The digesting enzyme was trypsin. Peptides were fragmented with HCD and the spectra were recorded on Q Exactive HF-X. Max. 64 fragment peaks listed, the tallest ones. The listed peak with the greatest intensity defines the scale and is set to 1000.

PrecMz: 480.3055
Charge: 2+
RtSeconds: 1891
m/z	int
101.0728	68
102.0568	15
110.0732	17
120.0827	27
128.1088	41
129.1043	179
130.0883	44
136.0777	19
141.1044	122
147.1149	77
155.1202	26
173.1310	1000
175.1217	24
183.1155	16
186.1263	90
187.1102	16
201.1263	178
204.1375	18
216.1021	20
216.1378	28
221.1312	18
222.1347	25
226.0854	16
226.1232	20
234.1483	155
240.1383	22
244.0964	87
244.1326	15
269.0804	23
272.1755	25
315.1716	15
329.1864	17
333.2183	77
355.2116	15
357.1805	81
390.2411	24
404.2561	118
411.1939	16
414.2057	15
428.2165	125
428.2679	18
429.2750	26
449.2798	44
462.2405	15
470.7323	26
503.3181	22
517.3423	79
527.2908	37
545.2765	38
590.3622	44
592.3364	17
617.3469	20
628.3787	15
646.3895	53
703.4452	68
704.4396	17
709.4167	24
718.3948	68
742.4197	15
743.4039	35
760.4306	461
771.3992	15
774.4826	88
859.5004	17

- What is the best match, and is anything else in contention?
  1) (+57.02)-KAISLGVSK | 85%
2) K(+57.02)AISLGVSK | 5%

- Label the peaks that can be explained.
  129.1043 = y1-18, 234.1483 = y2, 186.1263 = b1, 774.4826 = y8, 147.1149 = y1, 333.2183 = y3, 703.4452 = y7, 130.0883 = y1-17, 590.3622 = y6, 216.1378 = y2-18, 390.2411 = y4, 240.1383 = b2-17, 187.1102 = y4-17(2+)